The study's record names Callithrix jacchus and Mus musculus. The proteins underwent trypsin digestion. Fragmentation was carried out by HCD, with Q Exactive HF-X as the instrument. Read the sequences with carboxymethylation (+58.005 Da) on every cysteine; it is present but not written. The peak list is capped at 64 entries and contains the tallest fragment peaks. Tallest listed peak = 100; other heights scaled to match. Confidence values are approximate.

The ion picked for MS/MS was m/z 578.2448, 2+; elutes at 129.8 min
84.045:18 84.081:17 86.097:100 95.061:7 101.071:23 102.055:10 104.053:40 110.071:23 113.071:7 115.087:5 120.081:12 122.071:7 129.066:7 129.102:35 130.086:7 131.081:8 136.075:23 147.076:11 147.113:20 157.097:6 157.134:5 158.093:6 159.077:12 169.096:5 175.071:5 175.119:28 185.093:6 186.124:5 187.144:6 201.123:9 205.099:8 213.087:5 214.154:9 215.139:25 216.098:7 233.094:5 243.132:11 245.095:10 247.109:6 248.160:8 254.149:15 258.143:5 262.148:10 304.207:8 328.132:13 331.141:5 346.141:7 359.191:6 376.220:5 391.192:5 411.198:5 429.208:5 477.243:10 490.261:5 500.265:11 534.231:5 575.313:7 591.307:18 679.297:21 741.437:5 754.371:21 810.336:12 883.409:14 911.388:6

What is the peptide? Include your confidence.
{"[Acetyl]-AMTMSDSGASR": 0.99}

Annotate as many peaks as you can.
104.05 imm M, 175.12 y1, 679.30 y7, 328.13 b3-H2O, 810.34 y8, 245.10 b2, 477.24 y5, 262.15 y2, 346.14 b3, 216.10 int(SGA), 911.39 y9, 158.09 y1-NH3
Probable co-eluting peptide: GTIEYTVESR, charge 2, m/z 577.79; its peaks: 159.08 b2, 391.19 y3, 490.26 y4, 591.31 y5, 754.37 y6, 883.41 y7